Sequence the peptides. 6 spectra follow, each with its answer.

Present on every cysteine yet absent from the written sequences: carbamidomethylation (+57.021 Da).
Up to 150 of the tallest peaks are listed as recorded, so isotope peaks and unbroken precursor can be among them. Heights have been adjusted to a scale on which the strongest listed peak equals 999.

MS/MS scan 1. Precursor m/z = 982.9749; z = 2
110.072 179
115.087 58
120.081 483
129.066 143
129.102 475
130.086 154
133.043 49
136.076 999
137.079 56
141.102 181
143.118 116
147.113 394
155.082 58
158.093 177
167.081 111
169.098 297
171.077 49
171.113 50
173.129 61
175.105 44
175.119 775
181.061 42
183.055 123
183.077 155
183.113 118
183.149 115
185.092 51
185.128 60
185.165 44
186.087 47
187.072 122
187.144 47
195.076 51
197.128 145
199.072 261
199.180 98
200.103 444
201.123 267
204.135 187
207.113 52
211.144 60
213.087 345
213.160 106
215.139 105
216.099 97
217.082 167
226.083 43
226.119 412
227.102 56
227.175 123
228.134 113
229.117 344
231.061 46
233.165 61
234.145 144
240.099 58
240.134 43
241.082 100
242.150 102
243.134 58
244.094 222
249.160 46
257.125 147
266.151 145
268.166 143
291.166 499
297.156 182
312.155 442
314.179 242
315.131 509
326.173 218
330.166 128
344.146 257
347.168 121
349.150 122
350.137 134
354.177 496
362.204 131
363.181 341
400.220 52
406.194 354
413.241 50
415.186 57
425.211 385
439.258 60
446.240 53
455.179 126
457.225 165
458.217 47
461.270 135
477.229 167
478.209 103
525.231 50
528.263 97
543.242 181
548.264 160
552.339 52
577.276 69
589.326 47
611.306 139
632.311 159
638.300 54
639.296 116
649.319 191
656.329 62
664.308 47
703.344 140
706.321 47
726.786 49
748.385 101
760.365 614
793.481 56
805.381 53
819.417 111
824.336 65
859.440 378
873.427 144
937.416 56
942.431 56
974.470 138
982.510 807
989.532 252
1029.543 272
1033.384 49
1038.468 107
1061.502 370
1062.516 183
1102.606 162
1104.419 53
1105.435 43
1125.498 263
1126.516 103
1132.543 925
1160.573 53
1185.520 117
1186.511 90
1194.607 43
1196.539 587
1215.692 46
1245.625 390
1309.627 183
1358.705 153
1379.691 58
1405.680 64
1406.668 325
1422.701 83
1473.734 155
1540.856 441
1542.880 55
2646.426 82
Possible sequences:
#1 AQDLDLLASTLCAM(ox)VGDR	secure
Modifications: oxidation on M14
Calculated mass: 1963.9343 Da
Order not shown by the fragments: A1-Q2, L4-D5, A13-M14, G16-D17
Matched peaks:
175.12 → y1
347.17 → y3
446.24 → y4
664.31 → y6
824.34 → y7
937.42 → y8
1038.47 → y9
1125.50 → y10
1196.54 → y11
1309.63 → y12
1422.70 → y13
200.10 → b2
315.13 → b3
543.24 → b5
656.33 → b6
158.09 → y1-NH3
873.43 → y8-CH4SO
1061.50 → y10-CH4SO
1132.54 → y11-CH4SO
1245.63 → y12-CH4SO
1358.71 → y13-CH4SO
1405.68 → y13-NH3
703.34 → y13-NH3(2+)
1473.73 → y14-CH4SO
760.37 → y14-H2O(2+)
183.08 → b2-NH3
525.23 → b5-H2O
639.30 → b6-NH3
974.47 → precursor-NH3(2+)
344.15 → int(DLD)
413.24 → int(DLLA)
133.04 → C(cam) immonium

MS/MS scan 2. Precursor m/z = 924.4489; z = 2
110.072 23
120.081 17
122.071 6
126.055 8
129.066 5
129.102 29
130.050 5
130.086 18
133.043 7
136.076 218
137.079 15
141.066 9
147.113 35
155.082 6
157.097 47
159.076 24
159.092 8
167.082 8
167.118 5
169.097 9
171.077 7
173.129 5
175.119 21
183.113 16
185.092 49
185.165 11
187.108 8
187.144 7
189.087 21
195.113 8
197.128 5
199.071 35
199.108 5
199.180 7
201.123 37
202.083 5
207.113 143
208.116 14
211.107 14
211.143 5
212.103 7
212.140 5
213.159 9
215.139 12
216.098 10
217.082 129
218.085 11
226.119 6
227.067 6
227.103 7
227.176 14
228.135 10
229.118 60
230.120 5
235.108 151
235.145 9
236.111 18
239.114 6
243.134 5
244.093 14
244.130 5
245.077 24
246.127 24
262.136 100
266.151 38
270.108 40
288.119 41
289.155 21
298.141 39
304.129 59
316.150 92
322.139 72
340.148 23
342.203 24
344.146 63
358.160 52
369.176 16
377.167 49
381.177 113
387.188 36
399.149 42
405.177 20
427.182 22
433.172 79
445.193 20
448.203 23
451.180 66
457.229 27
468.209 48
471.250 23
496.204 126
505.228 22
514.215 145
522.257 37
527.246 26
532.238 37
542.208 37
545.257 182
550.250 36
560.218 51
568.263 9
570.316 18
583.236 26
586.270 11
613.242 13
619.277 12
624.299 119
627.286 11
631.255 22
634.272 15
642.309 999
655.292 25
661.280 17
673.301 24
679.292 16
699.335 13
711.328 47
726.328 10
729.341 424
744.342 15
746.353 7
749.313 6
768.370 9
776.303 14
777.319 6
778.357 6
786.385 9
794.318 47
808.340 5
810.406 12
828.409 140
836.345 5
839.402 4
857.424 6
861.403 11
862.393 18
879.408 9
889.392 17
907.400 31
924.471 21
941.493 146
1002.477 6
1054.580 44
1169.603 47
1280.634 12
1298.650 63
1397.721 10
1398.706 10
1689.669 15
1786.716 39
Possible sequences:
#1 YASEVEDIIVSPPADDK	secure
Modifications: none
Calculated mass: 1846.8836 Da
Order not shown by the fragments: Y1-A2
Matched peaks:
147.11 → y1
262.14 → y2
377.17 → y3
448.20 → y4
545.26 → y5
642.31 → y6
729.34 → y7
828.41 → y8
941.49 → y9
471.25 → y9(2+)
1054.58 → y10
1169.60 → y11
1298.65 → y12
1397.72 → y13
235.11 → b2
322.14 → b3
451.18 → b4
550.25 → b5
679.29 → b6
794.32 → b7
907.40 → b8
129.10 → y1-H2O
130.09 → y1-NH3
244.13 → y2-H2O
527.25 → y5-H2O
624.30 → y6-H2O
711.33 → y7-H2O
810.41 → y8-H2O
1280.63 → y12-H2O
304.13 → b3-H2O
433.17 → b4-H2O
532.24 → b5-H2O
661.28 → b6-H2O
776.30 → b7-H2O
889.39 → b8-H2O
1002.48 → b9-H2O
207.11 → a2
522.26 → a5
879.41 → a8
141.07 → int(AS-H2O)
157.10 → int(SP-CO)
159.08 → int(AS)
167.08 → int(SP-H2O)
167.12 → int(PP-CO)
169.10 → int(PA)
185.09 → int(SP)
185.17 → int(IV-CO)
187.11 → int(VS)
189.09 → int(SE-CO)
195.11 → int(PP)
199.07 → int(SE-H2O)
199.18 → int(II-CO)
201.12 → int(EV-CO)
211.11 → int(EV-H2O)
213.16 → int(IV)
217.08 → int(SE)
227.07 → int(ED-H2O)
227.18 → int(II)
229.12 → int(EV)
245.08 → int(ED)
266.15 → int(PPA)
270.11 → int(ASE-H2O)
288.12 → int(ASE)
298.14 → int(SEV-H2O)
316.15 → int(SEV)
340.15 → int(EVE-H2O)
342.20 → int(DII)
344.15 → int(VED)
358.16 → int(EVE)
381.18 → int(PPAD)
387.19 → int(ASEV)
399.15 → int(PADD)
445.19 → int(SEVE)
457.23 → int(VEDI)
496.20 → int(PPADD)
136.08 → Y immonium
137.08 → Y immonium iso1
208.12 → a2 iso1
218.09 → int(SE) iso1
230.12 → int(EV) iso1
236.11 → b2 iso1

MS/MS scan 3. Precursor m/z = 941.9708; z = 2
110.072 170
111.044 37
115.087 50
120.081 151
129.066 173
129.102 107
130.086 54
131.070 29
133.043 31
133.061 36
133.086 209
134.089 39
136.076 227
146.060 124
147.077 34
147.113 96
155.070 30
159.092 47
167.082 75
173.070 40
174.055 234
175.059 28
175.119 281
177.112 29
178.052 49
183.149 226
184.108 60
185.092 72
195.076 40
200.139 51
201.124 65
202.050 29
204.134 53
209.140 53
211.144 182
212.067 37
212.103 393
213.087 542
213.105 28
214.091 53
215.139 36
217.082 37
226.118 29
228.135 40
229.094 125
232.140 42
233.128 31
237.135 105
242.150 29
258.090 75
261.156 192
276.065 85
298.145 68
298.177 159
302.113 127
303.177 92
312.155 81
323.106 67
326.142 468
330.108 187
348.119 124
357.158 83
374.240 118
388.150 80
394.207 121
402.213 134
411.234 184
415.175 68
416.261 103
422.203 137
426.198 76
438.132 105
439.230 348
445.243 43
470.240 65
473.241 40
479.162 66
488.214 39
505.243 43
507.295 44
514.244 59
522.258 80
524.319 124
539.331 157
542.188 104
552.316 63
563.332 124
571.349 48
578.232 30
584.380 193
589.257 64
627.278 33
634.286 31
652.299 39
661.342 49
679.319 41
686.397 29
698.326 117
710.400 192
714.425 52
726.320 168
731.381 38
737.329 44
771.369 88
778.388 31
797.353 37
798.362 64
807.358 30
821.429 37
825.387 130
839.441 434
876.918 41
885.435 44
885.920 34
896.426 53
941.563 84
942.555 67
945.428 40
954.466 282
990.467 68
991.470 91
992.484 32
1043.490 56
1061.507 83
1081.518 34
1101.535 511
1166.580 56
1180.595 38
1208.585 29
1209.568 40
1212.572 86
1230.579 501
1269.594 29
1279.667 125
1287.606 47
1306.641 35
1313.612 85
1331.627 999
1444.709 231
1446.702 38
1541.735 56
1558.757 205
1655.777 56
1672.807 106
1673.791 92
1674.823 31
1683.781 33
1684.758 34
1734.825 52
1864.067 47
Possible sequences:
#1 IPNNLTEFDEFFLQR	secure
Modifications: none
Calculated mass: 1881.9261 Da
Order not shown by the fragments: none
Matched peaks:
175.12 → y1
303.18 → y2
416.26 → y3
563.33 → y4
710.40 → y5
839.44 → y6
954.47 → y7
1101.54 → y8
1230.58 → y9
1331.63 → y10
1444.71 → y11
1558.76 → y12
1672.81 → y13
885.44 → y14(2+)
211.14 → b2
439.23 → b4
552.32 → b5
821.43 → y6-H2O
1212.57 → y9-H2O
1313.61 → y10-H2O
1541.74 → y12-NH3
771.37 → y12-NH3(2+)
1655.78 → y13-NH3
876.92 → y14-NH3(2+)
422.20 → b4-NH3
183.15 → a2
411.23 → a4
524.32 → a5
184.11 → int(PN-CO)
200.14 → int(NL-CO)
212.10 → int(PN)
215.14 → int(LT)
228.14 → int(NL)
229.09 → int(NN)
242.15 → int(LQ)
120.08 → F immonium
213.11 → int(PN) iso1

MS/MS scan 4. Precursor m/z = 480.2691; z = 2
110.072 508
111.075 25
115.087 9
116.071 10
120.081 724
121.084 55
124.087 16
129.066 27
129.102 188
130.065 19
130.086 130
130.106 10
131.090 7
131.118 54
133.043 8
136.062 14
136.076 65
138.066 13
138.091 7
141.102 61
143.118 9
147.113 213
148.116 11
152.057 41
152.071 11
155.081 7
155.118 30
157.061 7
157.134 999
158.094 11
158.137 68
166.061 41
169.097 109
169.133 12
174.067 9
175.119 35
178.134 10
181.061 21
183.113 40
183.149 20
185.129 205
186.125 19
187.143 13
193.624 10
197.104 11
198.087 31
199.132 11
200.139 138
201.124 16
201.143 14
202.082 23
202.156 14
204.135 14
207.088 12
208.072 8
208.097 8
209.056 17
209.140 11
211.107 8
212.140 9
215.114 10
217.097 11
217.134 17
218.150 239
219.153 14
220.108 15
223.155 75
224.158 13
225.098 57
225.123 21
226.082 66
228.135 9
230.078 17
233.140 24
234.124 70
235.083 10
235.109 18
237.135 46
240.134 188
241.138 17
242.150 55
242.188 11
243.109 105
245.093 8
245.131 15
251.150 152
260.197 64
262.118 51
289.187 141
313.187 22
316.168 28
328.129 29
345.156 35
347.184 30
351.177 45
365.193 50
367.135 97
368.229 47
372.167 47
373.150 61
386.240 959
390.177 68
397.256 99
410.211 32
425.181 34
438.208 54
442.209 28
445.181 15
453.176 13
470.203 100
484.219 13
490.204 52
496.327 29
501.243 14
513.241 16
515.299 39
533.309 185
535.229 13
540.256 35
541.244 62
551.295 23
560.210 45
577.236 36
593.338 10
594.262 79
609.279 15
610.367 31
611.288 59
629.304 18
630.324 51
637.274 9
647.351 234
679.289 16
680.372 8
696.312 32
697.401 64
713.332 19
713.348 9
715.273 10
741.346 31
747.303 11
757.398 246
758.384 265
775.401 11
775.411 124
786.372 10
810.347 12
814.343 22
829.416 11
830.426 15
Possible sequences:
#1 ALQNFPAAK	secure
Modifications: none
Calculated mass: 958.5236 Da
Order not shown by the fragments: A1-L2
Matched peaks:
147.11 → y1
218.15 → y2
289.19 → y3
386.24 → y4
193.62 → y4(2+)
533.31 → y5
647.35 → y6
775.41 → y7
185.13 → b2
313.19 → b3
129.10 → y1-H2O
130.09 → y1-NH3
200.14 → y2-H2O
201.12 → y2-NH3
368.23 → y4-H2O
630.32 → y6-NH3
758.38 → y7-NH3
157.13 → a2
141.10 → int(PA-CO)
169.10 → int(PA)
215.11 → int(QN-CO)
217.13 → int(FP-CO)
234.12 → int(NF-CO)
240.13 → int(PAA)
242.15 → int(LQ)
243.11 → int(QN)
245.13 → int(FP)
262.12 → int(NF)
316.17 → int(FPA)
390.18 → int(QNF)
120.08 → F immonium
121.08 → F immonium iso1
130.11 → y1-H2O iso1
131.09 → y1-NH3 iso1
148.12 → y1 iso1
158.14 → a2 iso1
201.14 → y2-H2O iso1
219.15 → y2 iso1
241.14 → int(PAA) iso1

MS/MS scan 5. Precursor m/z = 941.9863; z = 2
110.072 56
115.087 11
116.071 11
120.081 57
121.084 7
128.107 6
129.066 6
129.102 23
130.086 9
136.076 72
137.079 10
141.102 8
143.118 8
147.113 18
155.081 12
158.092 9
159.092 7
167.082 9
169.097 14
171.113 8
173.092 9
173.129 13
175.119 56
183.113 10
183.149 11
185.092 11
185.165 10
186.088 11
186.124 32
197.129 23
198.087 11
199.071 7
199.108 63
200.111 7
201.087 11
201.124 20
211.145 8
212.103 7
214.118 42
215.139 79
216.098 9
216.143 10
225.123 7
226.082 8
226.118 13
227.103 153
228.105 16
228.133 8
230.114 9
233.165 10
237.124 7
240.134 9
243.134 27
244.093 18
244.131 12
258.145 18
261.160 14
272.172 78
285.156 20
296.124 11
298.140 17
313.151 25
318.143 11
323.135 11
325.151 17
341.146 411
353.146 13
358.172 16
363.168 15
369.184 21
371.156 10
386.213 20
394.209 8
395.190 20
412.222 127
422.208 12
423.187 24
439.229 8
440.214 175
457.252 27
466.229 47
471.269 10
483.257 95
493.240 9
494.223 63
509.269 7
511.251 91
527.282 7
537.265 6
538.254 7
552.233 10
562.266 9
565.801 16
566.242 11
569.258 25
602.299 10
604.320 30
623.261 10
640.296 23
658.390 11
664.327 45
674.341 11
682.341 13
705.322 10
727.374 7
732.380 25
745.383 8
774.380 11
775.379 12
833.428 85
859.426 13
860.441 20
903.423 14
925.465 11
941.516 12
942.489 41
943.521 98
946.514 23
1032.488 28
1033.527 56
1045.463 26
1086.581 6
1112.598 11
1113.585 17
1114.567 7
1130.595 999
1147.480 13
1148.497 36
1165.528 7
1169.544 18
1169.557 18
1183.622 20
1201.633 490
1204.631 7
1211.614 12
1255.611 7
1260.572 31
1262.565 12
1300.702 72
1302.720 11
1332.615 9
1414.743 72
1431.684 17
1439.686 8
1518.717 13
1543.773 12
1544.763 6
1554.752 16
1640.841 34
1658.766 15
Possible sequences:
#1 EIPENVAPSITQFANPR	secure
Modifications: none
Calculated mass: 1881.9585 Da
From protein: SFRICE_011761 (SFRICE_011761, A0A2H1V8Y4)
Order not shown by the fragments: E1-I2, P3-E4, P8-S9
Matched peaks:
175.12 → y1
272.17 → y2
386.21 → y3
457.25 → y4
604.32 → y5
732.38 → y6
833.43 → y7
946.51 → y8
1130.60 → y10
565.80 → y10(2+)
1201.63 → y11
1300.70 → y12
1414.74 → y13
1640.84 → y15
243.13 → b2
682.34 → b6
158.09 → y1-NH3
369.18 → y3-NH3
1183.62 → y11-H2O
225.12 → b2-H2O
566.24 → b5-NH3
664.33 → b6-H2O
215.14 → a2
141.10 → int(AP-CO)
143.12 → int(VA-CO)
167.08 → int(PS-H2O)
169.10 → int(AP)
171.11 → int(VA)
173.13 → int(SI-CO)
183.11 → int(SI-H2O)
183.15 → int(IP-CO)
185.09 → int(PS)
186.09 → int(AN)
186.12 → int(NV-CO)
199.11 → int(PE-CO)
201.12 → int(SI)
211.15 → int(IP)
212.10 → int(NP)
214.12 → int(NV)
216.10 → int(EN-CO)
226.08 → int(EN-H2O)
227.10 → int(PE)
230.11 → int(TQ)
244.09 → int(EN)
285.16 → int(NVA)
323.14 → int(PEN-H2O)
341.15 → int(PEN)
440.21 → int(PENV)
511.25 → int(PENVA)
527.28 → int(PSITQ)
120.08 → F immonium
121.08 → F immonium iso1
200.11 → int(PE-CO) iso1
216.14 → a2 iso1
228.11 → int(PE) iso1

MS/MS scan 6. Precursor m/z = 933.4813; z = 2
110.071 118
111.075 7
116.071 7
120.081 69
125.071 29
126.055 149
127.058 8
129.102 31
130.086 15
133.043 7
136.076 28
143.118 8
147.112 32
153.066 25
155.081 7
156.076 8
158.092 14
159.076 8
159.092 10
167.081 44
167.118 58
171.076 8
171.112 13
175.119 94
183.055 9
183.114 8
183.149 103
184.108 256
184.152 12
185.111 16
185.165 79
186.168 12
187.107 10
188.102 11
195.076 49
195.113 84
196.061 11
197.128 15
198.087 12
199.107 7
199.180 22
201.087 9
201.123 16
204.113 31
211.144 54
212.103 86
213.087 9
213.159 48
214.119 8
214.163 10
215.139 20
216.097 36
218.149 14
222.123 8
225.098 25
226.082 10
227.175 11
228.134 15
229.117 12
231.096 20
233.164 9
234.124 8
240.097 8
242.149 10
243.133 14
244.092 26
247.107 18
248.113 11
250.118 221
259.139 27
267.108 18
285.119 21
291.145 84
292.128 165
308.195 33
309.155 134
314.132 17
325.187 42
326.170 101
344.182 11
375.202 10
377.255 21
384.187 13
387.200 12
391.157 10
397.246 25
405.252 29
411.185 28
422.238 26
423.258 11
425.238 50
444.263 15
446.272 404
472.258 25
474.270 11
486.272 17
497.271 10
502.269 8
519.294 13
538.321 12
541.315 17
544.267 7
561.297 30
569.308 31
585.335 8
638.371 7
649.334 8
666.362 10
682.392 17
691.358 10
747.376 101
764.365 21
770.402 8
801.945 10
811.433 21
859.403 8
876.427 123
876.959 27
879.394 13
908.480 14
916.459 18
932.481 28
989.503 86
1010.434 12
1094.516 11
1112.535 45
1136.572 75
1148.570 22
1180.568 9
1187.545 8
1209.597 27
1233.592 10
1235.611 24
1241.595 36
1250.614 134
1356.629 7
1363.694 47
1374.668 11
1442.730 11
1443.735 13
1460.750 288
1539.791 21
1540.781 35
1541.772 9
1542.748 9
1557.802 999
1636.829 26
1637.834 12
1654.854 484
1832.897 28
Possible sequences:
#1 NPPPPINFIEWDGLTR	secure
Modifications: none
Calculated mass: 1864.9472 Da
From protein: rRNA adenine N(6)-methyltransferase (LOC118279284, A0A2H1V834)
Order not shown by the fragments: N1-P2, G13-T15
Matched peaks:
175.12 → y1
446.27 → y4
561.30 → y5
747.38 → y6
876.43 → y7
989.50 → y8
1136.57 → y9
1250.61 → y10
1363.69 → y11
1460.75 → y12
1557.80 → y13
1654.85 → y14
212.10 → b2
309.16 → b3
158.09 → y1-NH3
259.14 → y2-NH3
544.27 → y5-NH3
1233.59 → y10-NH3
1442.73 → y12-H2O
1443.74 → y12-NH3
1539.79 → y13-H2O
1540.78 → y13-NH3
770.40 → y13-H2O(2+)
195.08 → b2-NH3
291.15 → b3-H2O
292.13 → b3-NH3
184.11 → a2
143.12 → int(GL-CO)
167.12 → int(PP-CO)
171.11 → int(GL)
183.15 → int(PI-CO)
195.11 → int(PP)
197.13 → int(LT-H2O)
211.14 → int(PI)
215.14 → int(LT)
228.13 → int(IN)
243.13 → int(IE)
308.20 → int(PPI)
325.19 → int(PIN)
375.20 → int(INF)
405.25 → int(PPPI)
422.24 → int(PPIN)
472.26 → int(PINF)
519.29 → int(PPPIN)
569.31 → int(PPINF)
585.34 → int(PINFI)
666.36 → int(PPPINF)
682.39 → int(PPINFI)
120.08 → F immonium
159.09 → W immonium
184.15 → int(PI-CO) iso1
185.11 → a2 iso1
1541.77 → y13-NH3 iso1

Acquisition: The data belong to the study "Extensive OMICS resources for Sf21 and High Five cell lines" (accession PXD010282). Species in the dataset: Spodoptera frugiperda and Trichoplusia ni. Digestion protease: trypsin. Multiply charged fragments may be listed at their singly charged m/z, since the data were charge-deconvoluted.